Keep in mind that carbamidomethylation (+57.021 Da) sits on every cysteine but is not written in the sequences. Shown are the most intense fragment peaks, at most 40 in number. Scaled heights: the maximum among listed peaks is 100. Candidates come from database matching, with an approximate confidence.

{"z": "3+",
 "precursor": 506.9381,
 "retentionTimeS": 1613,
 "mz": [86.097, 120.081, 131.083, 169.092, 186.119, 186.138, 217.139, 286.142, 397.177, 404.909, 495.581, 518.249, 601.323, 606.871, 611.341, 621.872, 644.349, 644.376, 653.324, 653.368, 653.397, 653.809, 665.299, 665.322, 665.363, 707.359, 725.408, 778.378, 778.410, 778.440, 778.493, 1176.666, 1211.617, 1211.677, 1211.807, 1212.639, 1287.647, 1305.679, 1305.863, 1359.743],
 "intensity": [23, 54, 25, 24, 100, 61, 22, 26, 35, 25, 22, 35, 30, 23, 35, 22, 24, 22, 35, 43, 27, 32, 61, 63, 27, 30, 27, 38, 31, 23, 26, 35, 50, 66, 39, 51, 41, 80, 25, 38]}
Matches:
1. NVEGLDLLFM(ox)SHK (prob. 90%)
Modifications: oxidation on M10
Theoretical neutral mass: 1517.7548 Da
Share of listed intensity explained: 35%
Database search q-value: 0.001
Observed mass: 1517.792 Da
Stretches of unproven order: N1-V2, E3-L7, M10-K13
Annotated peaks:
86.097 L/I immonium
120.081 F immonium
186.119 a2
286.142 int(VEG)
518.249 y4
644.349 y11-H2O(2+)
653.324 y11(2+)
665.299 y5
778.378 y6
1287.647 y11-H2O
1305.679 y11

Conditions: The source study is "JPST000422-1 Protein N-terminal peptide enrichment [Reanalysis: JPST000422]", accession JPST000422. Development of CHAMP, a method enriching protein N-terminal peptides by TrypN digestion followed by strong cation exchange chromatography without chemical derivatization. These runs are gradient SCX fractions of TrypN-digested HEK293T cell lysate peptides, each analysed by nanoLC-MS/MS to map where N-terminal and internal peptides elute. Experimental condition: run type: fraction series; organism: Homo sapiens; strain: HEK293T; material: cells; extract: TrypN digest, SCX salt gradient fractionation; fraction: SCX fraction 29. The digesting enzyme was trypsin. Recorded on Orbitrap Fusion Lumos.